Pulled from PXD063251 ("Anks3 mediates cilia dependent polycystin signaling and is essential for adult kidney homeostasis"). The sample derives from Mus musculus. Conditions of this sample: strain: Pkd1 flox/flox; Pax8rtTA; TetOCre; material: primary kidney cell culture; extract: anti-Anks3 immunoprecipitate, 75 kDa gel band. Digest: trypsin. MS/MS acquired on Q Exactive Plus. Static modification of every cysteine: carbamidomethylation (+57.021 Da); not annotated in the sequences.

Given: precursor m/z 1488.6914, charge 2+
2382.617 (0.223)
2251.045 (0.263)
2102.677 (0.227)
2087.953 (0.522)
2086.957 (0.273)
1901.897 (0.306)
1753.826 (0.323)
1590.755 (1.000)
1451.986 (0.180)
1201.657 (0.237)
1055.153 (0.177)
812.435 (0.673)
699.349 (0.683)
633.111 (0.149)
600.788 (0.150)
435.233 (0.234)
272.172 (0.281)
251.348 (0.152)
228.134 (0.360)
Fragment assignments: b2 228.134, y2 272.172, y3 435.233, y5 699.349, y6 812.435, y9 1201.657, y13 1590.755, y14 1753.826, y17 2086.957, y17 isotope 2087.953
Top hit: VQIDPSSYGEFYGGDCYIILYTYPR
Chance of being right: 90%
Alternative assignments: none
Calculated mass: 2975.3688 Da | Explained intensity: 72% | Backbone bonds with an ion: 9 of 24 | Protein match: Scinderin (Scin, Q60604) | Residues: 409-433 | Precursor neutral mass: 2975.368 Da | Order taken from the database: V1-Q2, I3-Y8, G9-F11, G13-C16, Y17-I19, Y21-T22, P24-R25